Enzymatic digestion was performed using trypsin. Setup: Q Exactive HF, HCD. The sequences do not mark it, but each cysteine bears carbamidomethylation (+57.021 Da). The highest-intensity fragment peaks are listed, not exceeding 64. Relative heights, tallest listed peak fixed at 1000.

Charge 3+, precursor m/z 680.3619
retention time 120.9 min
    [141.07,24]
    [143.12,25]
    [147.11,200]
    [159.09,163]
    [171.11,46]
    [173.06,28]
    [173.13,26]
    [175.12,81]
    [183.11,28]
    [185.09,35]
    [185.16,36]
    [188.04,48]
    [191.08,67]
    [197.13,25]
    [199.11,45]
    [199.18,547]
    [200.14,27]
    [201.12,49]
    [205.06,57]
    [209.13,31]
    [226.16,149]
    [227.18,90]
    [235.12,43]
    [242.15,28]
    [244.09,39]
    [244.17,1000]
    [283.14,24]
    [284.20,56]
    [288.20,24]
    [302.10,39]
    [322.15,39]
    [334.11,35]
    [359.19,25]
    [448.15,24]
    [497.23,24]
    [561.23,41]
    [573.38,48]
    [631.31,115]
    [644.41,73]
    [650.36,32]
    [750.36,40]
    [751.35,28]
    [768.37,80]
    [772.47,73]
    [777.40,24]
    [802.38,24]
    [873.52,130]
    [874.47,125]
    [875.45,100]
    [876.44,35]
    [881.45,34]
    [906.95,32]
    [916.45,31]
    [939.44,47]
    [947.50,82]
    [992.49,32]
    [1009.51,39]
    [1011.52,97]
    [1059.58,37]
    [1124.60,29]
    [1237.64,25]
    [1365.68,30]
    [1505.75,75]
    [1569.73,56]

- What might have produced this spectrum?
  IIGM[+15.9949]ENIQIHPTAFVDPK (0.99)

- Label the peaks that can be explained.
  143.12  int. IG-CO
147.11  y1
171.11  int. IG
199.11  int. PT
199.18  a2
205.06  int. GM[+15.9949]
226.16  y2-H2O
227.18  b2
242.15  int. IQ
244.09  int. EN
244.17  y2
284.20  b3
334.11  int. GM[+15.9949]E
359.19  y3
448.15  int. GM[+15.9949]EN
631.31  int. PTAFVD
777.40  y7
874.47  y8
906.95  y16++
1011.52  y9
1124.60  y10

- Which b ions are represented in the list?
  b2 and b3.